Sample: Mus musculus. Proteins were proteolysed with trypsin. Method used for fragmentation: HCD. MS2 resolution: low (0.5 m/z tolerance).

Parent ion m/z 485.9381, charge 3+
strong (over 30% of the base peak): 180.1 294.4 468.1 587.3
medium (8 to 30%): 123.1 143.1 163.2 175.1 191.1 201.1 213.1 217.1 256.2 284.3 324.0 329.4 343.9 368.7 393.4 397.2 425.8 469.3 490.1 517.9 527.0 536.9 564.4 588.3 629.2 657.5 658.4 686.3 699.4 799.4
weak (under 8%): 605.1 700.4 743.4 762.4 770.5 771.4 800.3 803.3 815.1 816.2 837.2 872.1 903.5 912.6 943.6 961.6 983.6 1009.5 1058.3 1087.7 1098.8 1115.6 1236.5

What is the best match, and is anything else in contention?
VEFAPLLVPWER
ID confidence: confident

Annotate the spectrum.
175.1 (y1) | 490.1 (y3) | 587.3 (y4) | 294.4 (y4(2+)) | 686.3 (y5) | 343.9 (y5(2+)) | 799.4 (y6) | 912.6 (y7) | 1009.5 (y8) | 657.5 (b6) | 329.4 (b6(2+)) | 770.5 (b7) | 201.1 (a2) | 588.3 (y4 M+1) | 800.3 (y6 M+1)